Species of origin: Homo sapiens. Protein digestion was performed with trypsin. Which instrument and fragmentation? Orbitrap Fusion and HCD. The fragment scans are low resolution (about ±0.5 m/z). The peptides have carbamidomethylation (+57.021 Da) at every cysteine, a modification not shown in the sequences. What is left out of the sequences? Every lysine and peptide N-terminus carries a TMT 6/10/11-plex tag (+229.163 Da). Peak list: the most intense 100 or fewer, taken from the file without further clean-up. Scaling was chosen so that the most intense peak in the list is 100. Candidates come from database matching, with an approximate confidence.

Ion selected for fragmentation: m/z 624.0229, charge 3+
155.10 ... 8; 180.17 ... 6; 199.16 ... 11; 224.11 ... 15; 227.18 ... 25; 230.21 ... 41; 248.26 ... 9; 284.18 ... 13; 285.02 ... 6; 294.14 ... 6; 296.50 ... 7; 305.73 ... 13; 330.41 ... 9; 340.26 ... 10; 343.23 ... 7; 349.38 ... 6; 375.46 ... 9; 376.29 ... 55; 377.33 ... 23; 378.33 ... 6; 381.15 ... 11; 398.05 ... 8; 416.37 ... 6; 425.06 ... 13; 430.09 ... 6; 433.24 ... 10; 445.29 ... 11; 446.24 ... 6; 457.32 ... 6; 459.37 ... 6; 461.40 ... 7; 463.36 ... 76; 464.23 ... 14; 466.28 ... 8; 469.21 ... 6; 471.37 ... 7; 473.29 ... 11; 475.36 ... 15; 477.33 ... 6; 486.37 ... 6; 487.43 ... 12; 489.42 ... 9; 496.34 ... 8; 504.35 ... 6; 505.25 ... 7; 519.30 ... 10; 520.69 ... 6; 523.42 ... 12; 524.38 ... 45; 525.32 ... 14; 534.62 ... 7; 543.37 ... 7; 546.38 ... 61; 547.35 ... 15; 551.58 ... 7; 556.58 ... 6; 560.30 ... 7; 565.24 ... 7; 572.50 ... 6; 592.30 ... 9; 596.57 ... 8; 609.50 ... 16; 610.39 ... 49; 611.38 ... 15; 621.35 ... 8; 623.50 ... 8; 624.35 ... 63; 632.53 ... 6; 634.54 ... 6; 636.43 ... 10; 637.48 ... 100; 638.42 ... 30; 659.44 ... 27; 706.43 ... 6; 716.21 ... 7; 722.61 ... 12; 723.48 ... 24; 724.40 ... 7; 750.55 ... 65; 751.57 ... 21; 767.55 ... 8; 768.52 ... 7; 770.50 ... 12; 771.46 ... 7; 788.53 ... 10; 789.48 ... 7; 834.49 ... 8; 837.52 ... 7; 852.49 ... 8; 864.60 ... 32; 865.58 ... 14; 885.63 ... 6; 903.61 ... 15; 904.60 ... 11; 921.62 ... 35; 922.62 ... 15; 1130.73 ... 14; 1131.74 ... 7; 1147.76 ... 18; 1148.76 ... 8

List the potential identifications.
FFLINGPEIM[Oxidation]SK [0.99]

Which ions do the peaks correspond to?
y1 = 376.29; y2 = 463.36; y3 = 610.39; y3^2 = 305.73; y4 = 723.48; y5 = 852.49; y6^2 = 475.36; b2 = 524.38; b3 = 637.48; b4 = 750.55; b5 = 864.60; b6 = 921.62; b6^2 = 461.40; b8 = 1147.76; y4-NH3 = 706.43; y5-H2O = 834.49; b6-H2O = 903.61; a1 = 349.38; a2 = 496.34; a3 = 609.50; y2 iso1 = 464.23; b2 iso1 = 525.32; y3 iso1 = 611.38; b3 iso1 = 638.42; y4 iso1 = 724.40; b4 iso1 = 751.57; b5 iso1 = 865.58; b6-H2O iso1 = 904.60; b6 iso1 = 922.62; b8 iso1 = 1148.76

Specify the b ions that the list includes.
b2, b3, b4, b5, b6 and b8.

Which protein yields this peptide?
Transitional endoplasmic reticulum ATPase (VCP, P55072), residues 266 to 277.

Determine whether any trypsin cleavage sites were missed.
No, none.